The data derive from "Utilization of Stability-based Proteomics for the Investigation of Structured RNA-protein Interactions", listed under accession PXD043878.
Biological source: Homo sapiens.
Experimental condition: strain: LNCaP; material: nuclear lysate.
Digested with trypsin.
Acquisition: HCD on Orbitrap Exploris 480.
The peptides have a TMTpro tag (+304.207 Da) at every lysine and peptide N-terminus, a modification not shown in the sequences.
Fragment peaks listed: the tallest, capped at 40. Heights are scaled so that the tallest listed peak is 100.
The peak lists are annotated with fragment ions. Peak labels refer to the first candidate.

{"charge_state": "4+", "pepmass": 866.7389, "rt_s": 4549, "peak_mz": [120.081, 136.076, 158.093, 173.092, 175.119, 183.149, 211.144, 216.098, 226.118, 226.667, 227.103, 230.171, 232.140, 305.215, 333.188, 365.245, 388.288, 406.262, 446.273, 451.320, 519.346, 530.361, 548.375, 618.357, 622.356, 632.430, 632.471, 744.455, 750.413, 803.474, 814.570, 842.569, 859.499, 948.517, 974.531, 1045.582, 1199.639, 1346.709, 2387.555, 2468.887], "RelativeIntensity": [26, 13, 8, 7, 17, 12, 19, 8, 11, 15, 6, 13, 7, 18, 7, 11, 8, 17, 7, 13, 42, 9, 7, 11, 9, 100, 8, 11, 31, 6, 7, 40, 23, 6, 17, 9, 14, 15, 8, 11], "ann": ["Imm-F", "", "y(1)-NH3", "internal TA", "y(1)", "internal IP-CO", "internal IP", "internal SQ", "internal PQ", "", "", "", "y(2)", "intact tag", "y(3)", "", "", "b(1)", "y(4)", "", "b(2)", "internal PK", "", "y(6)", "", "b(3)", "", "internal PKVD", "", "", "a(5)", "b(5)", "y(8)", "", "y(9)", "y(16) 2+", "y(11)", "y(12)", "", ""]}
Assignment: TIIPLISQCTPKVDFPQDQLTALTGR (99%)
Modified residues: only the fixed ones
Elemental formula: C143[13C]14H261N35[15N]4O45S
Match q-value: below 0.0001
Precursor neutral mass: 3462.926 Da